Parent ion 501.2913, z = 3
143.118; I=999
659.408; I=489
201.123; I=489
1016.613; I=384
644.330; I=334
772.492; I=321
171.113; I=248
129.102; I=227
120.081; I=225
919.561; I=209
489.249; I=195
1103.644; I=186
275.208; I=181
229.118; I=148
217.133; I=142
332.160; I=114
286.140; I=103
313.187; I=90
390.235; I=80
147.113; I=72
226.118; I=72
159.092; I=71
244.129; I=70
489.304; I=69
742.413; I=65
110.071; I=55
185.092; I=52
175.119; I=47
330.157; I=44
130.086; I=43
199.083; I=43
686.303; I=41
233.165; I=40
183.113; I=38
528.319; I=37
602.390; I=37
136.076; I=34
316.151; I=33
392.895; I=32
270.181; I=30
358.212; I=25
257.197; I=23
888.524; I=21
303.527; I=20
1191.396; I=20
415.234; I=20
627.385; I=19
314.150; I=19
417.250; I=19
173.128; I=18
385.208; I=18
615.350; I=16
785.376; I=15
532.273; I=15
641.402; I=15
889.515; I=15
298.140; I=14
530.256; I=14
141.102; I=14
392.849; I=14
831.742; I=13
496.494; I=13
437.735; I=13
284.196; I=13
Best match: GLDISPFIGLVDKK
Assignment confidence: firm
Calculated monoisotopic mass: 1500.8552 Da
Matched peaks:
ion	m/z
y1+	147.113
y2+	275.208
y3+	390.235
y4+	489.304
y5+	602.390
y6+	659.408
y7+	772.492
y8+	919.561
y9+	1016.613
y10+	1103.644
b2+	171.113
b3+	286.140
y1-H2O+	129.102
y1-NH3+	130.086
y2-H2O+	257.197
y6-H2O+	641.402
a2+	143.118
int. IS-CO	173.128
int. IS-H2O	183.113
int. SP	185.092
int. IS	201.123
int. LD	229.118
int. DK	244.129
int. GLV	270.181
int. IGL	284.196
int. DIS-H2O	298.140
int. SPF-H2O	314.150
int. DIS	316.151
int. SPF	332.160
int. PFI	358.212
int. GLVD	385.208
int. PFIG	415.234
int. PFIGL	528.319
int. PFIGLV	627.385
immonium F	120.081

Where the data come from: Source species: Schistosoma mansoni. Experimental condition: material: esophageal fragment; time: adult, 45 days after mouse infection. Proteolytic enzyme: trypsin.